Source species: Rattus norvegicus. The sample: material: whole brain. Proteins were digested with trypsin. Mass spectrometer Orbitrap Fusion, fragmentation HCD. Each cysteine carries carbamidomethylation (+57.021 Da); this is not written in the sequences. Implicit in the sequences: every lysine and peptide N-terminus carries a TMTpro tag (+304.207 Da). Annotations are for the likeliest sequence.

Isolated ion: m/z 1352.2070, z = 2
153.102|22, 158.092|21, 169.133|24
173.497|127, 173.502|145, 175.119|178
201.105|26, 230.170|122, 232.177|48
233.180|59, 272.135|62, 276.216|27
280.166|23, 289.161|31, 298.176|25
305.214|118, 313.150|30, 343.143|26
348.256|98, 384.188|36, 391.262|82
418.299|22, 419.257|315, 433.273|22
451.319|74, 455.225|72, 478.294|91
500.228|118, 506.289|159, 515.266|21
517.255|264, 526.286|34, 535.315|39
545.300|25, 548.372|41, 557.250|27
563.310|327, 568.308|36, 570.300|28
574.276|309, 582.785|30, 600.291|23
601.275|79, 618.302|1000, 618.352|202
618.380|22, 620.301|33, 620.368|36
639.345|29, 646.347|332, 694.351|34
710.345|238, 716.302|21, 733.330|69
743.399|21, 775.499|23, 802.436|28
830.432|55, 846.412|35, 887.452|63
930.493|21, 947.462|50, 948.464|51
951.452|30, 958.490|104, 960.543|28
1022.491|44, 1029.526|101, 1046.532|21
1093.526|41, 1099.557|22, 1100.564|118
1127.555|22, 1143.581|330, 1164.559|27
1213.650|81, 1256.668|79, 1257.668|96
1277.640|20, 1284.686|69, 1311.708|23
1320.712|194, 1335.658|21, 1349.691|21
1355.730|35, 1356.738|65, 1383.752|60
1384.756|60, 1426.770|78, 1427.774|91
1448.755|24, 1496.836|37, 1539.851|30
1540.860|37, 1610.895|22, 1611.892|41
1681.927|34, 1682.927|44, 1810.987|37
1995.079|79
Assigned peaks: 175.119 [y1 +R]; 289.161 [y2 +N]; 517.255 [y4 +PM]; 618.302 [y5 +T]; 733.330 [y6 +D]; 846.412 [y7 +L]; 947.462 [y8 +T]; 1046.532 [y9 +V]; 1143.581 [y10 +P]; 1256.668 [y11 +L]; 1355.730 [y12 +V]; 1426.770 [y13 +A]; 1539.851 [y14 +I]; 1610.895 [y15 +A]; 1681.927 [y16 +A]; 419.257 [b1 +N]; 506.289 [b2 +S]; 563.310 [b3 +G]; 710.345 [b4 +M[Oxidation]]; 951.452 [b7 +PSG]; 1022.491 [b8 +A]; 1093.526 [b9 +A]; 1164.559 [b10 +A]; 1277.640 [b11 +I]; 158.092 [y1-NH3]; 272.135 [y2-NH3]; 500.228 [y4-NH3]; 600.291 [y5-H2O]; 601.275 [y5-NH3]; 716.302 [y6-NH3]; 545.300 [b3-H2O]; 646.347 [b4-CH4SO]; 743.399 [b5-CH4SO]; 830.432 [b6-CH4SO]; 887.452 [b7-CH4SO]; 958.490 [b8-CH4SO]; 1029.526 [b9-CH4SO]; 1100.564 [b10-CH4SO]; 1213.650 [b11-CH4SO]; 1284.686 [b12-CH4SO]; 1383.752 [b13-CH4SO]; 1496.836 [b14-CH4SO]; 391.262 [a1]; 478.294 [a2]; 535.315 [a3]; 280.166 [internal-PVT-H2O]; 298.176 [internal-PVT]; 313.150 [internal-PSGA]; 343.143 [internal-PMN]; 384.188 [internal-PSGAA]; 455.225 [internal-PSGAAA]; 526.286 [internal-PVTLD]; 305.214 [intact tag]; 948.464 [y8+i]; 1257.668 [y11+i]; 1384.756 [b13-CH4SO+i]; 1427.774 [y13+i]; 1540.860 [y14+i]; 1611.892 [y15+i]; 1682.927 [y16+i]
Proposed peptide: NSGM[Oxidation]PSGAAAIAVLPVTLDTPMNR
Match probability: 99%
Lower-ranked matches: nothing close
PTMs: oxidation on M4
Calculated monoisotopic mass: 2702.4056 Da
Mass error: -2.3 ppm
Share of listed intensity explained: 72%
Bond coverage: 20 of 23
Protein: Dihydropteridine reductase (Qdpr, P11348)
Protein's organism: Rattus norvegicus
Precursor neutral mass: 2702.399 Da
Residues whose order the peaks leave open: P5-G7, P21-M22